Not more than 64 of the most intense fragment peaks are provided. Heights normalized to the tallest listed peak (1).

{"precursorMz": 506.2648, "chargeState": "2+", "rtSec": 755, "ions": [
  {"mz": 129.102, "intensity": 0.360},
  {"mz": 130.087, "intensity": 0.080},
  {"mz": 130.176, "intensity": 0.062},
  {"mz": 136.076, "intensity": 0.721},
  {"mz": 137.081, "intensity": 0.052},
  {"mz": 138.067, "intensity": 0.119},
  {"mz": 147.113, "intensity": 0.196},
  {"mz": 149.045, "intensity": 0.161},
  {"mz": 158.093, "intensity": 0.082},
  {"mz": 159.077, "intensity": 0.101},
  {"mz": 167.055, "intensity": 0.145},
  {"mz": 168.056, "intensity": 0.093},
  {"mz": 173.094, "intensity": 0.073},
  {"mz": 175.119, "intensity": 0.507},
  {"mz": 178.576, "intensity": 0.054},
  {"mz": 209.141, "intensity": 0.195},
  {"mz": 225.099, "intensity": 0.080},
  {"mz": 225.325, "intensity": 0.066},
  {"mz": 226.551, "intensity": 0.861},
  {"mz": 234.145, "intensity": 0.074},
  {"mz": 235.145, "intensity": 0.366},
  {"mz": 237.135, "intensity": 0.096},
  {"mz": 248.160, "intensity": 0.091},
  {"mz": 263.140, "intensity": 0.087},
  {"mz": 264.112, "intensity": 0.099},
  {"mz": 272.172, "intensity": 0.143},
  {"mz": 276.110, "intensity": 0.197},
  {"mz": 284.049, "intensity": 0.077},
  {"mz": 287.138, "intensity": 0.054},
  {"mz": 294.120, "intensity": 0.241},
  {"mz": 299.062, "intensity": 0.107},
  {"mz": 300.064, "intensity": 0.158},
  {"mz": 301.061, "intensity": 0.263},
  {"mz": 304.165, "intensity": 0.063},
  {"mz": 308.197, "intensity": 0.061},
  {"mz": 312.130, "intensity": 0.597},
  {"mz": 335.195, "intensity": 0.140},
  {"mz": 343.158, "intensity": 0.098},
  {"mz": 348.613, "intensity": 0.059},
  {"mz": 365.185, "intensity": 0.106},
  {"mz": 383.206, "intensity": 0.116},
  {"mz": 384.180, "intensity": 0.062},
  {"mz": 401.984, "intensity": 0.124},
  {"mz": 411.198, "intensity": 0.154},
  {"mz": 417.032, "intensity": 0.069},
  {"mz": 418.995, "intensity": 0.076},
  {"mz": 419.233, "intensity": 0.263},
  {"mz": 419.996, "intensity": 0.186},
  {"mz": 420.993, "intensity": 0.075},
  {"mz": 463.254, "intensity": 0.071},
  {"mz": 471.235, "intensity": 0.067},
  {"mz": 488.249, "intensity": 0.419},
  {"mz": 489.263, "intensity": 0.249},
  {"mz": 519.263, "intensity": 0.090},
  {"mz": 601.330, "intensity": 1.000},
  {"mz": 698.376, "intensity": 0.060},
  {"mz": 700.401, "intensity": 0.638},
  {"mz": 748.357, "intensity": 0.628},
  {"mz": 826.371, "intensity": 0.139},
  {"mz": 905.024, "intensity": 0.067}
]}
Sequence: SSHVLSPER (very high, 99%)
PTMs: none
Elemental formula: C42H70N14O15
Calculated monoisotopic mass: 1010.5145 Da
Precursor error: +0.5 ppm
Explained intensity: 35%
Bonds covered: 6 of 8
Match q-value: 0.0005
From protein: Uricase (FOMPIDRAFT_1026455, S8EVI9)
Residues: 74-82
Measured neutral mass: 1010.515 Da
Peptide ends: one end was not made by the enzyme
Order not shown by the fragments: S6-P7
Fragment annotation: 158.093 [y1-NH3], 175.119 [y1], 287.138 [y2-NH3], 294.120 [b3-H2O], 304.165 [y2], 312.130 [b3], 383.206 [y3-H2O], 411.198 [b4], 419.233 [y7^2], 488.249 [y4], 601.330 [y5], 700.401 [y6]

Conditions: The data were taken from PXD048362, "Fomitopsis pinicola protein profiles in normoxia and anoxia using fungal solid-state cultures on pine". This sample is of Fomitopsis pinicola origin. Proteins were subjected to digestion with trypsin. What were the spectra measured on? Orbitrap Exploris 480.